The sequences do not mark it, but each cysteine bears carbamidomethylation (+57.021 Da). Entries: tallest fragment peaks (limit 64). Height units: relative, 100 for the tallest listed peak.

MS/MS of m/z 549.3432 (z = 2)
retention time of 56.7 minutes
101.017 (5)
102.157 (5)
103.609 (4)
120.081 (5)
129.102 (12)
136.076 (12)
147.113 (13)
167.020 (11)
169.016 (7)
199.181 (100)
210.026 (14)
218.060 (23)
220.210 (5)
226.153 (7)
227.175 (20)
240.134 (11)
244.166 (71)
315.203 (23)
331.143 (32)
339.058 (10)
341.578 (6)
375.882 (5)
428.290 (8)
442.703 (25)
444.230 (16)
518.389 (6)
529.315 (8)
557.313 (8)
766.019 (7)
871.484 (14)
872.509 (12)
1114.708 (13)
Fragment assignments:
147.11 y1 +K
244.17 y2 +P
315.20 y3 +A
428.29 y4 +L
227.18 b2 +LI
444.23 b4 +GC
557.31 b5 +I
129.10 y1-H2O
199.18 a2
529.32 a5
218.06 int GC
331.14 int IGC
Ranked matches: {"LIGCILLAPK": 0.99}
PTMs: only the fixed ones
Formula: C51H92N12O12S
Monoisotopic mass: 1096.6678 Da
Precursor error: +3.6 ppm
Bond coverage: 7 of 9
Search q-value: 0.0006
From protein: PPM-type phosphatase domain-containing protein (HMPREF9195_01703, A0AA87NQ92)
Location: 417-426

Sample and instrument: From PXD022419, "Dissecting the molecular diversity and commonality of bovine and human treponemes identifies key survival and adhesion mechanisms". The sample: material: cell pellet. The peptides result from digestion with trypsin. The instrument in this experiment was Q Exactive.